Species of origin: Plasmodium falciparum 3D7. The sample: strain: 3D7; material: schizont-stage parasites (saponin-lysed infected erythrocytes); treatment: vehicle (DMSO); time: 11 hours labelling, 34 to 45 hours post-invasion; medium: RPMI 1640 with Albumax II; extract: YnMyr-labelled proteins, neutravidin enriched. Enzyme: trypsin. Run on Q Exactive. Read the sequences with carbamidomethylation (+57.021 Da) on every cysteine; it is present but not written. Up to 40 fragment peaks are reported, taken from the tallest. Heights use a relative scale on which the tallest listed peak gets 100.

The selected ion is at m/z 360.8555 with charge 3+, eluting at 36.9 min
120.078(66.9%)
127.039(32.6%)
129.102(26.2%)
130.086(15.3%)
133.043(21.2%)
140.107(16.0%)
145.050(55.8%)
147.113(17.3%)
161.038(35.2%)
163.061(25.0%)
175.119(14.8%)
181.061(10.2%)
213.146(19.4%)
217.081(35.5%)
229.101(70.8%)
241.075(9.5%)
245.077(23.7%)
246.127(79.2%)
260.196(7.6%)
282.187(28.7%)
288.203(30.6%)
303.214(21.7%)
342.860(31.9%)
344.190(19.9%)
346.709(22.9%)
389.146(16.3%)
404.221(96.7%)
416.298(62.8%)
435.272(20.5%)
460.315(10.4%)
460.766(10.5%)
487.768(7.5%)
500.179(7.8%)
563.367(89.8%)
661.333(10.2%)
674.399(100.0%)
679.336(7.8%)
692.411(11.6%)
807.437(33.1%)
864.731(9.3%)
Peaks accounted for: 147.113 [y1] | 303.214 [y2] | 416.298 [y3] | 563.367 [y4] | 282.187 [y4 2+] | 692.411 [y5] | 346.709 [y5 2+] | 807.437 [y6] | 404.221 [y6 2+] | 460.766 [y7 2+] | 389.146 [b3] | 129.102 [y1-H2O] | 130.086 [y1-NH3] | 674.399 [y5-H2O] | 500.179 [b4-H2O] | 133.043 [a1] | 246.127 [a2] | 217.081 [int DE-CO] | 245.077 [int DE]
Candidates, best first:
#1 CIDEFLRK (0.99)
Formula: C47H77N13O14S
Precursor error: +1.2 ppm
Matched intensity: 58%
Neutral mass: 1079.545 Da
Order taken from the database: none